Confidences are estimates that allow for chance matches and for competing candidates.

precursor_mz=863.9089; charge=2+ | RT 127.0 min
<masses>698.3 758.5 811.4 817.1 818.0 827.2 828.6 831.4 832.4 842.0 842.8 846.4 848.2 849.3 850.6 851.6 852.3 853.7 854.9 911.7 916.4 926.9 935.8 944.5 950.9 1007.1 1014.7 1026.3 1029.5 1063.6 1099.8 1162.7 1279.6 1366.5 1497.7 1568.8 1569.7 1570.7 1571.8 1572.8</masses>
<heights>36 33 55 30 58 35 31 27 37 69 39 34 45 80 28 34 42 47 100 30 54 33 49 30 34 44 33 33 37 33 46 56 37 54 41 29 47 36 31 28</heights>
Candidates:
1. [+229.1629]-MSSYAFFVQ[+0.9840]TC[+57.0215]R [fairly high]
Precursor error: -1.5 ppm
Cleavages seen: 6 of 11
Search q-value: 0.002
What each peak is:
m/z 698.3: b4
m/z 811.4: y6
m/z 854.9: precursor-H2O²⁺
m/z 916.4: b6
m/z 1029.5: y8
m/z 1063.6: b7
m/z 1162.7: b8
m/z 1279.6: y10
m/z 1366.5: y11

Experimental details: Species sampled: Homo sapiens. The digest was prepared with trypsin. Measured on Orbitrap Fusion Lumos (CID). Fragments were measured at unit resolution, so match them within 0.5 m/z.